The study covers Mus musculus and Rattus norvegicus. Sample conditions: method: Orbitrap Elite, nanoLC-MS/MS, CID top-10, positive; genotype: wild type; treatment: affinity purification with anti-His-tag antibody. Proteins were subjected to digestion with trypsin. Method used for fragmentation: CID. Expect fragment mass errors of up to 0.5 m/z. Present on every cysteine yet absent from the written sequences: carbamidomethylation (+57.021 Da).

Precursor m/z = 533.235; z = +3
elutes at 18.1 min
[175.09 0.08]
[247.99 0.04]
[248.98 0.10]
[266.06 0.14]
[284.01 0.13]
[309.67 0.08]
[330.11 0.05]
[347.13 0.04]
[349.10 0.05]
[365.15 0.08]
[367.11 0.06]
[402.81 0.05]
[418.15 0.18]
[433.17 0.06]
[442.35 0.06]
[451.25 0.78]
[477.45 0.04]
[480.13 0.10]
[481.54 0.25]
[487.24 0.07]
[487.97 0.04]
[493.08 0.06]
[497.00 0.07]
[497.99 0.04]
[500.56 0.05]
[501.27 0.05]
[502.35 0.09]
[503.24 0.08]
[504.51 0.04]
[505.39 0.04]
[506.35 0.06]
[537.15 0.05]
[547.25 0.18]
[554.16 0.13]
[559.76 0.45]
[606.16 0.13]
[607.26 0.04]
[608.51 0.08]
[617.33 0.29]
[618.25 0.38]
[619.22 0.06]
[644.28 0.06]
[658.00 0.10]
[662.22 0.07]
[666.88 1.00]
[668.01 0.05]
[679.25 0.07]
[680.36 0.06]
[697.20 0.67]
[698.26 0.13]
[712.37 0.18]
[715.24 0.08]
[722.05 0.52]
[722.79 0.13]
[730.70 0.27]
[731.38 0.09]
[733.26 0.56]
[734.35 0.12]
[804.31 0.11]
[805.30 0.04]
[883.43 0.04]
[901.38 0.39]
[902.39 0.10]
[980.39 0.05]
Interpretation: HQVN[+0.9840]GCPADAEKDR (0.99)
Modifications: deamidation on N4
Chemical formula: C63H100N22O25S
Calculated monoisotopic mass: 1596.6951 Da
Matched intensity: 74%
Bonds covered: 12 of 13
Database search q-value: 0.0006
Precursor neutral mass: 1596.683 Da
Residues the ladder does not order: K12-D13
Peak annotations:
ion	m/z
y1	175.09
b2-H2O	247.99
b2-NH3	248.98
b2	266.06
y5^2	309.67
b3-H2O	347.13
b3	365.15
y6^2	367.11
y7^2	402.81
y3	418.15
b8^2	433.17
y8^2	451.25
b4	480.13
b9-H2O^2 or y13-H2O^3	481.54
b5	537.15
y4	547.25
y10^2	559.76
y11^2	617.33
y5	618.25
y5+i	619.22
y12^2	666.88
b6-H2O	679.25
b6	697.20
b6+i	698.26
b13^2	712.37
y6-H2O	715.24
y13^2	730.70
y6	733.26
y6+i	734.35
y7	804.31
y7+i	805.30
y8	901.38
y8+i	902.39
b9	980.39